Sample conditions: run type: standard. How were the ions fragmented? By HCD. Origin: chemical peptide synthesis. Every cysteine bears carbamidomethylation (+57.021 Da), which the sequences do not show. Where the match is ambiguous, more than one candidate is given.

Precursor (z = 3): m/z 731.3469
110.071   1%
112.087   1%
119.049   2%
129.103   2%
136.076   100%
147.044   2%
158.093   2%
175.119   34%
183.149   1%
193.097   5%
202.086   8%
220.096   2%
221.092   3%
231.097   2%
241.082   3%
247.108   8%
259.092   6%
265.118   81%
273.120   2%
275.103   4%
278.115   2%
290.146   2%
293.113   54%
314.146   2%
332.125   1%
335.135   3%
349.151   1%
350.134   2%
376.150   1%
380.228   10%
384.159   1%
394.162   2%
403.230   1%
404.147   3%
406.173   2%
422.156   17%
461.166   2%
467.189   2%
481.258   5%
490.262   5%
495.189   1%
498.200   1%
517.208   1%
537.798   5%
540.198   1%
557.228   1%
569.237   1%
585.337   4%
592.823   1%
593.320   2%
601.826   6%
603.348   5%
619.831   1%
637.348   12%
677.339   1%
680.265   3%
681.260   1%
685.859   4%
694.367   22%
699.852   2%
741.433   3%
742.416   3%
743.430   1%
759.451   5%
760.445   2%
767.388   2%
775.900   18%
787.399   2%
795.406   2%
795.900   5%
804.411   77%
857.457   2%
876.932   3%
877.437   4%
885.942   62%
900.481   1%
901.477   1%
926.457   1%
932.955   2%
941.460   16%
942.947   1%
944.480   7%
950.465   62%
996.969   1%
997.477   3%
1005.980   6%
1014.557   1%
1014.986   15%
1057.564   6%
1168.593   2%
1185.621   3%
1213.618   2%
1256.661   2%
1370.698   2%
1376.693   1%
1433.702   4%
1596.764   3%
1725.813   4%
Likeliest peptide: YEEYGYNAQLSDRISLDR
Reliability: 99%
Not ruled out: none
Share of listed intensity explained: 90%
Bonds covered: 16 of 17
Measured neutral mass: 2191.019 Da
Order taken from the database: S11-D12
Interpreted peaks: y(1) +R 175.119, y(2) +D 290.146, y(3) +L 403.230, y(4) +S 490.262, y(5) +I 603.348, y(6) +R 759.451, y(6)^2 380.228, y(8)^2 +SD 481.258, y(9)^2 +L 537.798, y(10)^2 +Q 601.826, y(11)^2 +A 637.348, y(12)^2 +N 694.367, y(13)^2 +Y 775.900, y(14)^2 +G 804.411, y(15)^2 +Y 885.942, y(16)^2 +E 950.465, y(17)^2 +E 1014.986, b(2) +YE 293.113, b(3) +E 422.156, y(1)-NH3 158.093, y(2)-NH3 273.120, y(5)-H2O 585.337, y(6)-H2O 741.433, y(6)-NH3 742.416, y(8)-NH3 944.480, y(9)-NH3 1057.564, y(10)-NH3 1185.621, y(10)-H2O^2 592.823, y(10)-NH3^2 593.320, y(11)-NH3 1256.661, y(12)-NH3 1370.698, y(12)-NH3^2 685.859, y(13)-NH3^2 767.388, y(14)-H2O^2 795.406, y(14)-NH3^2 795.900, y(15)-H2O^2 876.932, y(15)-NH3^2 877.437, y(16)-H2O^2 941.460, y(17)-H2O^2 1005.980, b(2)-H2O 275.103, b(3)-H2O 404.147, b(16)-H2O^2 942.947, a(2) 265.118, a(3) 394.162, int(YG-CO) 193.097, int(YG) 221.092, int(EE-CO) 231.097, int(EE-H2O) 241.082, int(EE) 259.092, int(YN) 278.115, int(NAQ) 314.146, int(EYG-H2O) 332.125, int(GYN) 335.135, int(YNA) 349.151, int(EYG) 350.134, int(GYNA) 406.173, int(YGYN) 498.200, R-NH3 immonium 112.087, Y immonium 136.076